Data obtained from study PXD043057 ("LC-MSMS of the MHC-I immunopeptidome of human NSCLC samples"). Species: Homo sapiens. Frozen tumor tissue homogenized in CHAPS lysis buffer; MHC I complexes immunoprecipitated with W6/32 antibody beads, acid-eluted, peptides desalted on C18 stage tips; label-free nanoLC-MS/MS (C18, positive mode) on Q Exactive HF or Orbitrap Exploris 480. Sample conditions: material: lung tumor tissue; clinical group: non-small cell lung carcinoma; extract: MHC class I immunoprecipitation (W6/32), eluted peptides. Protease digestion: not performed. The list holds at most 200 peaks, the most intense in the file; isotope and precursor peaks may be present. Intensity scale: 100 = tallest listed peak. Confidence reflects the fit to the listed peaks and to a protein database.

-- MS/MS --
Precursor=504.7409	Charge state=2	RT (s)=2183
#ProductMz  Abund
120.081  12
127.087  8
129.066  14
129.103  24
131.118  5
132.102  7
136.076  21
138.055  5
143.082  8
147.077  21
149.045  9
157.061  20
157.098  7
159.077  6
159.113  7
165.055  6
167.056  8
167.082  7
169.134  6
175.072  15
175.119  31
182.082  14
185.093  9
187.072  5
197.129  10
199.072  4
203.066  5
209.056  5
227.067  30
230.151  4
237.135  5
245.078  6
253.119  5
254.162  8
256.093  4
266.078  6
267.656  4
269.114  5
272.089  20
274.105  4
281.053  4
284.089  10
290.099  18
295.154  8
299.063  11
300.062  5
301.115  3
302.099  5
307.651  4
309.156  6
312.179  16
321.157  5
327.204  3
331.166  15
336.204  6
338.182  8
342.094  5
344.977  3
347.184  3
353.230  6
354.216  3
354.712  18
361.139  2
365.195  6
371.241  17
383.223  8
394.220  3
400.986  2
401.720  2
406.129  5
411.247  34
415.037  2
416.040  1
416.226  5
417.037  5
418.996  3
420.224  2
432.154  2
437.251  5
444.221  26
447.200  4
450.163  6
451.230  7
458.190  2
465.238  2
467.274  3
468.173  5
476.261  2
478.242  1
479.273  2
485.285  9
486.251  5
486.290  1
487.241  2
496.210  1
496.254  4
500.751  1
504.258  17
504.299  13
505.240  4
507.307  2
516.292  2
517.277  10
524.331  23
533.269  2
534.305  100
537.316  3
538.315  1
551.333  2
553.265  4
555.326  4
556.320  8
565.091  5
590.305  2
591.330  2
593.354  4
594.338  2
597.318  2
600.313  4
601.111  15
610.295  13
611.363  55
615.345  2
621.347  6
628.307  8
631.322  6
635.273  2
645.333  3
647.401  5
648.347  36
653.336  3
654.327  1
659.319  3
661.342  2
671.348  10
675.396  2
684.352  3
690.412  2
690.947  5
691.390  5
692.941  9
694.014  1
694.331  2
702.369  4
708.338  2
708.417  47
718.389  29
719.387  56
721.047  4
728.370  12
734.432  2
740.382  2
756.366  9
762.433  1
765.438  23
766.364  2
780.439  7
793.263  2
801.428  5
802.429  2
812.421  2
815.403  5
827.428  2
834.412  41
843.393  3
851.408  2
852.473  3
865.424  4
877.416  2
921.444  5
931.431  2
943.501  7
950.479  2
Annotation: 136.08 Y immonium | 147.08 a(2) | 157.06 b(2)-H2O | 175.07 b(2) | 182.08 y(1) | 256.09 SDA-H2O internal | 267.66 y(4)^2+ | 272.09 b(3)-H2O | 274.11 SDA internal | 290.10 b(3) | 301.12 DAN internal | 321.16 y(2)-NH3 | 338.18 y(2) | 353.23 PVR internal | 361.14 b(4) | 420.22 y(3)-NH3 | 437.25 y(3) | 467.27 NPVR internal | 516.29 y(4)-H2O | 517.28 y(4)-NH3 | 534.31 y(4) | 631.32 y(5)-NH3 | 648.35 y(5) | 719.39 y(6) | 834.41 y(7) | 921.44 y(8)
Sequence: SSDANPVRY, secure, 99%
Mods: none | Chemical formula: C42H65N13O16 | Matched intensity: 30% | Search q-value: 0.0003 | Order not fixed by the main ion series: none